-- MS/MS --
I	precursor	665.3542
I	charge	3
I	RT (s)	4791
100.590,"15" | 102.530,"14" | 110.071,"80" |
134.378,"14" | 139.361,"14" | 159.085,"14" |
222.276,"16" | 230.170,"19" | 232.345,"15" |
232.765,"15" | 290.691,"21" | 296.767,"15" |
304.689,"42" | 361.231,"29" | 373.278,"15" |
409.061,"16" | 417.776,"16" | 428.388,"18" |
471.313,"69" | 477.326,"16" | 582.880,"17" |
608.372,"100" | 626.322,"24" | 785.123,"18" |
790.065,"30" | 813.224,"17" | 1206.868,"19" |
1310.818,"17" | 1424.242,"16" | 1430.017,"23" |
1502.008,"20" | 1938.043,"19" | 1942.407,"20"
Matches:
  (+229.16)-IQHILC(+45.99)TGNLC(+45.99)TK(+229.16) (99%)
Elemental formula: C79[13C]8H150N20[15N]2O22S4; Theoretical neutral mass: 1993.0387 Da; Mass error: +1.0 ppm; Explained intensity: 49%; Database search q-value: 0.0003; Protein match: Vacuolar protein sorting-associated protein 29 (VPS29, A0A5F9CHI4); Residues: 48-60; Protein's organism: Oryctolagus cuniculus; Observed mass: 1993.041 Da; Order not fixed by the main ion series: I1-Q2, C6-L10, T12-K13
Annotated peaks: 477.33 y2 +TK(+229.16), 626.32 y3 +C(+45.99), 471.31 b2 +(+229.16)-IQ, 608.37 b3 +H, 304.69 b3 2+, 361.23 b4 2+ +I, 417.78 b5 2+ +L, 110.07 imm(H), 230.17 whole tag

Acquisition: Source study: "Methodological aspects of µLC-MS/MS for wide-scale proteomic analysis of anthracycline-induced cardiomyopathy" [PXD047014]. The sample comes from Oryctolagus cuniculus. Sample conditions: strain: New Zealand White; material: left ventricular myocardium; tmt channels: daunorubicin-treated and saline control, 3 animals each. Proteolytic enzyme: trypsin. MS instrument: Q Exactive | fragmentation: HCD.